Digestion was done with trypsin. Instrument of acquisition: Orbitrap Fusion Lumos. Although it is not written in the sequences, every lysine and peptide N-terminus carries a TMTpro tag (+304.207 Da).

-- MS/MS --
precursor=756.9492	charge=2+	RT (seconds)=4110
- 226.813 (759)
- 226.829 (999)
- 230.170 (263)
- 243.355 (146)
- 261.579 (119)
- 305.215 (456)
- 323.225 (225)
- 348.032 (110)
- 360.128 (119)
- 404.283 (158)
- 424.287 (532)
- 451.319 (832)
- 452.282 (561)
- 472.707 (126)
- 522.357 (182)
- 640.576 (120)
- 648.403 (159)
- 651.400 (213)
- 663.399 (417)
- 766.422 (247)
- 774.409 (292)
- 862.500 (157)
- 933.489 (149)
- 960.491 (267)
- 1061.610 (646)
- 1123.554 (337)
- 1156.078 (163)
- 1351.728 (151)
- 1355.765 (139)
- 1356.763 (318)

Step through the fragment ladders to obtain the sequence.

In neutral form, the 2+ precursor at m/z 756.9492 has a mass of 1511.884 Da.

Here is the y series, read from the C-terminus and starting from water plus a proton (19.018):
y1 451.319: +432.301 = K(+304.21)
y2 522.357: +71.038 = A
y3 651.400: +129.043 = E
y4 766.422: +115.022 = D
y? 1061.610: +295.188 = residues not identified by this step
From: last y ion; to: whole peptide (MH+); difference: 451.28 = F with the terminal +304.21

b series from the N-terminal end, starting value H+ (1.007):
b1 452.282: +451.275 = F with the terminal +304.21
b3 648.403: +196.121 = a gap that fits P + V (order open)
b5 862.500: +214.097 = a gap that fits D + V (order open)
Last b -> MH+ - H2O (whole peptide): 632.38 = residues not identified by this step

Across the two ladders, b 648.403 to the complement of y 766.422: 99.07 = V

Combined: F{196.121}VDEAK. These steps give only the mass of each gap.

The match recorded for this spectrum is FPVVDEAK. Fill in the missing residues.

Gap 196.121 -> PV (196.121)
The whole peptide comes to 1511.884 Da, against 1511.884 measured.

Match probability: 0.99
Annotation: 451.319 -> y1; 1061.610 -> y7; 452.282 -> b1; 424.287 -> a1; 305.215 -> cleaved tag; 766.422 -> y4; 651.400 -> y3; 522.357 -> y2; 648.403 -> b3; 862.500 -> b5